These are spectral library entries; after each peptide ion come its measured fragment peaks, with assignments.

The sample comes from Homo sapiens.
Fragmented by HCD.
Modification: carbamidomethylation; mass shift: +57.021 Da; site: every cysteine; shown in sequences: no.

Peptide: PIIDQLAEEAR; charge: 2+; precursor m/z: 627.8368
- [1164.5167,1]
- [1157.6177,9] y10
- [1044.5327,63] y9
- [1027.5077,2] y9-NH3
- [1026.5216,1] y9-H2O
- [958.5321,1]
- [931.4483,40] y8
- [914.4240,2] y8-NH3
- [847.4330,2]
- [833.9095,4]
- [833.4050,1]
- [816.4217,20] y7
- [799.3937,5] y7-NH3
- [798.4102,1] y7-H2O
- [778.3735,1]
- [762.3577,1]
- [718.3919,2]
- [688.3629,15] y6
- [680.3964,2] b6
- [677.3240,2]
- [652.4034,1] a6
- [619.3314,1] precursor-NH3^2
- [605.3039,4]
- [598.2917,2]
- [597.7938,1]
- [575.2788,19] y5
- [567.3148,5] b5
- [550.2886,1] b5-NH3
- [549.3030,1] b5-H2O
- [514.2625,2]
- [504.2413,6] y4
- [490.2776,3]
- [470.2620,1] internal-IIDQ
- [456.2806,1]
- [454.2303,1]
- [439.2556,11] b4
- [432.2571,2]
- [375.1992,5] y3
- [357.1762,4] internal-IDQ
- [331.2205,1]
- [324.2283,8] b3
- [286.1403,1]
- [272.1716,2]
- [249.1597,3]
- [246.1561,13] y2
- [244.0929,2] internal-DQ
- [230.1134,2]
- [229.1184,2] internal-ID
- [227.1756,1] internal-II
- [214.1189,1]
- [211.1442,68] b2
- [201.1236,2] internal-ID-CO
- [201.0872,1] internal-AE
- [199.1808,4] internal-II-CO
- [186.1239,5]
- [183.1494,100] a2
- [175.1191,9] y1
- [141.1023,1]
- [136.0759,5]
- [129.1025,5]
- [120.0811,4]
- [112.0873,1] Imm-R-NH3
- [102.0554,3] Imm-E
- [101.0714,2] Imm-Q
Assignment confidence: 99%

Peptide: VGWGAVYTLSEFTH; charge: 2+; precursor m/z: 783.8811
- [1463.8516,9]
- [1224.5903,28] y11
- [1167.5554,13] y10
- [1096.5266,64] y9
- [997.4597,100] y8
- [834.4026,59] b8
- [774.8757,11] precursor-H2O^2
- [765.3781,10]
- [733.3558,27] b7
- [705.8410,11] y12^2
- [620.2678,29] y5
- [571.3123,9]
- [570.3015,36] b6
- [542.3087,12] a6
- [533.2367,11] y4
- [471.2341,48] b5
- [443.2384,33] a5
- [404.1921,9] y3
- [400.1994,11] b4
- [372.1633,9] internal-GWGA
- [294.9509,29]
- [266.1173,7]
- [244.1065,7] internal-GW
- [235.4910,7]
- [198.4278,7]
- [185.6934,5]
- [182.0840,4]
- [159.0914,32] Imm-W
- [156.0769,9] y1
Assignment confidence: 99%

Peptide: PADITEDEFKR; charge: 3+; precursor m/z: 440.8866
- [1037.5273,9] y8
- [924.4427,95] y7
- [906.4321,8] y7-H2O
- [823.3953,52] y6
- [805.3840,9] y6-H2O
- [742.3271,7] b7
- [694.3526,63] y5
- [678.3693,30]
- [673.3627,8]
- [616.3784,41]
- [612.2997,41] y10^2
- [588.3095,8]
- [579.3256,38] y4
- [576.7807,29] y9^2
- [561.3143,7] y4-H2O
- [519.2675,28] y8^2
- [515.3300,9]
- [498.2561,10] b5
- [480.2434,15] b5-H2O
- [462.7252,53] y7^2
- [453.7202,8] y7-H2O^2
- [450.2827,43] y3
- [412.2005,7] y6^2
- [403.1962,10] y6-H2O^2
- [401.2010,7] internal-ADIT
- [397.2088,20] b4
- [383.1925,8]
- [369.2135,30] a4
- [347.6800,23] y5^2
- [346.1244,9] internal-TED
- [339.6880,25]
- [330.1656,8] internal-DIT
- [312.1552,8] internal-DIT-H2O
- [303.2142,24] y2
- [300.1556,10] internal-ADI
- [284.1243,63] b3
- [281.1611,34] y4-H2O^2
- [272.1720,7]
- [265.1188,9]
- [245.0770,9] internal-ED
- [240.6263,8]
- [237.1235,46]
- [231.0976,11] internal-TE
- [229.1185,22] internal-DI
- [225.6450,19] y3^2
- [216.0981,22]
- [215.1392,10] internal-IT
- [203.1030,12] internal-TE-CO
- [201.1236,100] internal-DI-CO
- [187.1444,8] internal-IT-CO
- [187.0716,13] internal-AD
- [183.1493,7]
- [183.1131,7]
- [175.1191,71] y1
- [169.0973,41] b2
- [159.0766,7] internal-AD-CO
- [157.0975,7]
- [141.1024,91] a2
- [141.0660,7]
- [136.0759,23]
- [129.1025,38]
- [120.0811,37] Imm-F
- [104.0534,7]
- [102.0555,46] Imm-E
Assignment confidence: 99%

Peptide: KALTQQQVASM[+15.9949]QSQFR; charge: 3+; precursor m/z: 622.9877
- [1069.5094,22] y9
- [970.4377,94] y8
- [968.5538,43] b9
- [953.4242,11] y8-NH3
- [906.4468,23] y8-CH4SO
- [899.4010,100] y7
- [897.5151,45] b8
- [842.4193,95]
- [841.9174,81]
- [835.4042,26] y7-CH4SO
- [812.3765,30] y6
- [810.4211,13]
- [803.9124,19]
- [798.4473,63] b7
- [791.3941,28]
- [782.8854,12]
- [781.4212,11] b7-NH3
- [727.3663,51]
- [718.8524,21]
- [718.3614,10]
- [686.3493,28]
- [670.3912,24] b6
- [665.3367,61] y5
- [663.3341,21]
- [616.9854,100] precursor-H2O^3
- [611.6440,24]
- [611.3129,18]
- [601.9895,17] precursor-CH4SO^3 M+1
- [601.6556,13] precursor-CH4SO^3
- [599.3081,22]
- [595.9830,18]
- [595.6531,11]
- [593.6381,11]
- [561.6157,46]
- [556.2781,12]
- [549.7726,12]
- [542.3311,22] b5
- [537.2789,60] y4
- [485.7256,22] y8^2
- [484.7823,17] b9^2
- [476.7185,10] y8-H2O^2
- [450.7090,21]
- [450.2529,12]
- [450.1982,29]
- [449.2617,40] b8^2
- [442.7457,11]
- [435.2641,33]
- [426.7527,15]
- [414.2710,10] b4
- [406.6889,22] y6^2
- [399.7273,73] b7^2
- [391.2148,11] b7-NH3^2
- [385.7285,11]
- [344.2120,29]
- [335.6971,18] b6^2
- [322.1879,26] y2
- [313.2240,22] b3
- [257.1247,14] internal-QQ
- [230.1128,19] internal-TQ
- [185.1287,31] internal-AL
- [175.1193,17] y1
- [171.1495,11]
- [157.1336,47] internal-AL-CO
- [129.1026,32]
Assignment confidence: 99%

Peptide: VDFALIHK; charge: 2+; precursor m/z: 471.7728
- [843.4719,34] y7
- [825.4767,3]
- [741.3566,18]
- [728.4440,60] y6
- [697.3695,10]
- [649.4019,6]
- [600.3530,4]
- [582.3594,12]
- [581.3765,45] y5
- [554.3412,4]
- [548.3518,4]
- [510.3399,28] y4
- [492.3257,4] y4-H2O
- [492.2584,5]
- [447.2237,13] internal-DFAL
- [435.2691,5] internal-ALIH
- [428.2635,10]
- [407.2745,4]
- [401.2864,3]
- [397.2537,16] y3
- [379.2425,5] y3-H2O
- [377.1441,5]
- [365.2266,15]
- [364.7247,11] y6^2
- [364.2339,11] internal-LIH
- [362.1690,9] b3
- [346.2220,5]
- [345.2237,16]
- [334.1385,20] internal-DFA
- [332.1958,12] internal-FAL
- [284.1711,61] y2
- [266.1604,58] y2-H2O
- [263.1009,5] internal-DF
- [253.1400,14]
- [251.1501,18] internal-IH
- [248.1492,6]
- [235.1066,20] internal-DF-CO
- [234.1229,4]
- [232.1385,8]
- [230.0760,3]
- [219.1115,17] internal-FA
- [218.1491,4]
- [215.1022,46] b2
- [214.0850,3]
- [201.1228,6]
- [191.1171,16] internal-FA-CO
- [187.1070,37] a2
- [175.1189,19]
- [175.0533,5]
- [173.1280,58]
- [173.1141,4]
- [169.0967,57]
- [158.0919,5]
- [156.0761,13]
- [147.1120,20] y1
- [143.1177,12]
- [134.9932,5]
- [130.0861,14] y1-NH3
- [129.1019,34] y1-H2O
- [120.0890,4]
- [120.0807,100] Imm-F
- [120.0720,4]
- [110.4817,3]
- [110.0714,25] Imm-H
Assignment confidence: 99%

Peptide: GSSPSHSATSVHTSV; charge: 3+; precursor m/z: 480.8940
- [888.4380,5] y9
- [801.4101,2] y8
- [733.3748,6]
- [730.3666,10] y7
- [686.3914,9]
- [685.3826,5]
- [655.3521,6]
- [648.8109,57] y13^2
- [639.8094,9] y13-H2O^2
- [634.3084,7]
- [629.3218,13] y6
- [605.2955,56] y12^2
- [597.8462,10]
- [597.3560,7]
- [596.2889,15] y12-H2O^2
- [590.2716,5]
- [587.7816,10]
- [581.2647,8] internal-PSHSAT
- [578.7781,6]
- [572.2646,6]
- [556.7671,6] y11^2
- [546.7529,10]
- [537.7497,8]
- [513.2564,7] y10^2
- [503.2418,5]
- [496.2319,4]
- [487.2275,4]
- [475.2208,10] precursor-NH3^3
- [474.2495,100]
- [473.9151,65]
- [468.8874,11]
- [468.2418,8]
- [454.9744,2]
- [443.2209,7] y4
- [432.8768,19] y13^3
- [426.8731,82]
- [425.2137,5] y4-H2O
- [420.8694,28]
- [415.2033,7]
- [414.8652,5]
- [411.7464,2]
- [411.5365,2]
- [403.8663,11] y12^3
- [397.8618,5]
- [388.1812,6]
- [387.8479,5]
- [381.8434,5]
- [365.6908,2] y7^2
- [325.6483,4]
- [316.6422,2]
- [306.1637,2] y3
- [275.1236,5]
- [274.1862,10]
- [228.1340,6]
- [214.0819,19] b3-H2O
- [205.1180,5] y2
- [189.0868,4]
- [169.0601,2]
- [147.1125,7]
- [145.0605,16] b2
- [129.1019,6]
- [118.0862,4] y1
- [117.0659,9] a2
- [110.0714,9] Imm-H
Assignment confidence: 99%